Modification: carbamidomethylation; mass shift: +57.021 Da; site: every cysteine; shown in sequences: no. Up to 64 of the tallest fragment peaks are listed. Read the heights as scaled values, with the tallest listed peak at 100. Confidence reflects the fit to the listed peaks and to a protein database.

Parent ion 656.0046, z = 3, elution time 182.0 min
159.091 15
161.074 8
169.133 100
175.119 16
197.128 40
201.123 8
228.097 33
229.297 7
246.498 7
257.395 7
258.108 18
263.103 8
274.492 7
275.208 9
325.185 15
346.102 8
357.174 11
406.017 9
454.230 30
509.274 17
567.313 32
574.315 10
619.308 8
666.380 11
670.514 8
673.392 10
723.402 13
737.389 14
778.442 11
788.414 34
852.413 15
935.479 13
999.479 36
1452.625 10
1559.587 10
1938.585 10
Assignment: PVQELVGMIFDVESM(+15.99)KK, firm, 99%
Elemental formula: C87H144N20O27S2 | Calculated mass: 1964.9951 Da | Share of listed intensity explained: 71% | Taxon: Mus musculus | Neutral mass: 1964.992 Da | Residues whose order the peaks leave open: P1-V2, M8-I9, V12-E13, S14-M15
Peak assignments: y2 = 275.208 | y4 = 509.274 | y6 = 737.389 | y7 = 852.413 | y8 = 999.479 | b2 = 197.128 | b3 = 325.185 | b4 = 454.230 | b5 = 567.313 | b6 = 666.380 | b7 = 723.402 | y5-CH4SO = 574.315 | y6-CH4SO = 673.392 | y7-CH4SO = 788.414 | y8-CH4SO = 935.479 | a2 = 169.133 | int(QE) = 258.108 | int(FD) = 263.103 | int(VQE) = 357.174

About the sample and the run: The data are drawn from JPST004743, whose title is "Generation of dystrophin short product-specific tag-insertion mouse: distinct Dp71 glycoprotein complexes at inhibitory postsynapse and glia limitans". Source species: Mus musculus. Proteins were subjected to digestion with trypsin. Acquisition: HCD on Q Exactive.